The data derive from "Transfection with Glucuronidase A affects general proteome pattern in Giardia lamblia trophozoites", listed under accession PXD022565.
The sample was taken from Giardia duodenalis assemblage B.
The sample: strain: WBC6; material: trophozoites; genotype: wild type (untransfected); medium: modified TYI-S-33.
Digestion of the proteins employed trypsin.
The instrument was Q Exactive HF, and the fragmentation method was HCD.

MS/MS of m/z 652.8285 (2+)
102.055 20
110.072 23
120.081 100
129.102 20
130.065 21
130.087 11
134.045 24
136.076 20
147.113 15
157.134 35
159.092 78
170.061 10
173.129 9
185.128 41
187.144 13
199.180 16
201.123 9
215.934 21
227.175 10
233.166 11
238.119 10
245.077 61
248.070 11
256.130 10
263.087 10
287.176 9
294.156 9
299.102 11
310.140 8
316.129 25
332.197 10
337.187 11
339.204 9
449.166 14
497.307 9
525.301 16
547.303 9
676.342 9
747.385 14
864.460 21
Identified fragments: {"y1 +D": 134.05, "y2 +E": 263.09, "y3 +W": 449.17, "b2 +AL": 185.13, "b3 +F": 332.20, "y2-H2O": 245.08, "a2": 157.13, "internal PAS-H2O": 238.12, "internal PAS": 256.13, "internal WE": 316.13, "internal PASVGL": 525.30, "Imm-E": 102.06, "Imm-F": 120.08, "Imm-W": 159.09}
Likeliest peptide: ALFPASVGLWED [0.90]
PTMs: none; Chemical formula: C62H89N13O18; Mass error: -1.8 ppm; Matched intensity: 57%; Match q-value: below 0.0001